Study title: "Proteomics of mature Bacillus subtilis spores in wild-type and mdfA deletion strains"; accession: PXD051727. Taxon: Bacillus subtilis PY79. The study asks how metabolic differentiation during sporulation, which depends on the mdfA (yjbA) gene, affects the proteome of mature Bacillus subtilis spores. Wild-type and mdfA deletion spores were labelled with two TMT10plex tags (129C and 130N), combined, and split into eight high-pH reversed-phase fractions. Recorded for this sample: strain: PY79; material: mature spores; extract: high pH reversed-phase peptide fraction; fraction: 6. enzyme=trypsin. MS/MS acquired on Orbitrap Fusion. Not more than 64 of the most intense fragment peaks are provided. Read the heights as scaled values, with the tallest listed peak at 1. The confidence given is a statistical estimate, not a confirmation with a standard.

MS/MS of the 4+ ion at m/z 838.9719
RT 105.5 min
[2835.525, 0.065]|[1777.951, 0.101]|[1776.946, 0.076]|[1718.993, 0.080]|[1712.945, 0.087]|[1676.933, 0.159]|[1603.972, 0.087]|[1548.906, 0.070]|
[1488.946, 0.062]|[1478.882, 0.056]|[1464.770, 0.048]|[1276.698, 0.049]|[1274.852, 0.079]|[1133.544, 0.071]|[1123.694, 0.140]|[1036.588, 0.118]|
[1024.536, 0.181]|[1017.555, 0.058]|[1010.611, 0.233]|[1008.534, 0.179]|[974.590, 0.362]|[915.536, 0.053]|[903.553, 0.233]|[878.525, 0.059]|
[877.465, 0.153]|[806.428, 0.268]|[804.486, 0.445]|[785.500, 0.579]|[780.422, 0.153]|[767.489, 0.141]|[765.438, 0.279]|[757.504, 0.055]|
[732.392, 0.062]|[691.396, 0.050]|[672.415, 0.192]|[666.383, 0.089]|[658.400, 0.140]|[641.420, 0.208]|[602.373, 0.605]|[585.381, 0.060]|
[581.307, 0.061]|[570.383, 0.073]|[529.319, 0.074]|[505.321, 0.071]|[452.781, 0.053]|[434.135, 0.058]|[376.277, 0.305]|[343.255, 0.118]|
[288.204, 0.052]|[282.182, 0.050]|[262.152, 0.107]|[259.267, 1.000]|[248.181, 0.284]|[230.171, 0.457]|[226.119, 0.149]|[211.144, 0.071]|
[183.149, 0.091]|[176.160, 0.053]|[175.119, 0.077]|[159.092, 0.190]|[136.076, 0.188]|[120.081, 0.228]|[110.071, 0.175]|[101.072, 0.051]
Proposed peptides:
  [TMT6plex]-SFAGVDAFPIALNTN[Deamidated]DVDK[TMT6plex]IVETVK[TMT6plex] isolated at M+1: low
  [TMT6plex]-SFAGVDAFPIALN[Deamidated]TNDVDK[TMT6plex]IVETVK[TMT6plex] isolated at M+1: very low
Annotated peaks, assuming the first:
[2835.525, 0.065] unassigned|[1777.951, 0.101] unassigned|[1776.946, 0.076] unassigned|[1718.993, 0.080] y11|[1712.945, 0.087] unassigned|[1676.933, 0.159] unassigned|[1603.972, 0.087] y10|[1548.906, 0.070] unassigned|
[1488.946, 0.062] y9|[1478.882, 0.056] unassigned|[1464.770, 0.048] unassigned|[1276.698, 0.049] unassigned|[1274.852, 0.079] y7|[1133.544, 0.071] unassigned|[1123.694, 0.140] unassigned|[1036.588, 0.118] unassigned|
[1024.536, 0.181] b8|[1017.555, 0.058] unassigned|[1010.611, 0.233] unassigned|[1008.534, 0.179] unassigned|[974.590, 0.362] unassigned|[915.536, 0.053] unassigned|[903.553, 0.233] unassigned|[878.525, 0.059] unassigned|
[877.465, 0.153] b7|[806.428, 0.268] b6|[804.486, 0.445] unassigned|[785.500, 0.579] unassigned|[780.422, 0.153] unassigned|[767.489, 0.141] unassigned|[765.438, 0.279] unassigned|[757.504, 0.055] unassigned|
[732.392, 0.062] unassigned|[691.396, 0.050] b5|[672.415, 0.192] unassigned|[666.383, 0.089] unassigned|[658.400, 0.140] unassigned|[641.420, 0.208] unassigned|[602.373, 0.605] unassigned|[585.381, 0.060] unassigned|
[581.307, 0.061] unassigned|[570.383, 0.073] unassigned|[529.319, 0.074] unassigned|[505.321, 0.071] unassigned|[452.781, 0.053] unassigned|[434.135, 0.058] unassigned|[376.277, 0.305] y1|[343.255, 0.118] unassigned|
[288.204, 0.052] unassigned|[282.182, 0.050] unassigned|[262.152, 0.107] unassigned|[259.267, 1.000] unassigned|[248.181, 0.284] unassigned|[230.171, 0.457] tag ion|[226.119, 0.149] unassigned|[211.144, 0.071] unassigned|
[183.149, 0.091] unassigned|[176.160, 0.053] unassigned|[175.119, 0.077] unassigned|[159.092, 0.190] unassigned|[136.076, 0.188] unassigned|[120.081, 0.228] Imm-F|[110.071, 0.175] unassigned|[101.072, 0.051] unassigned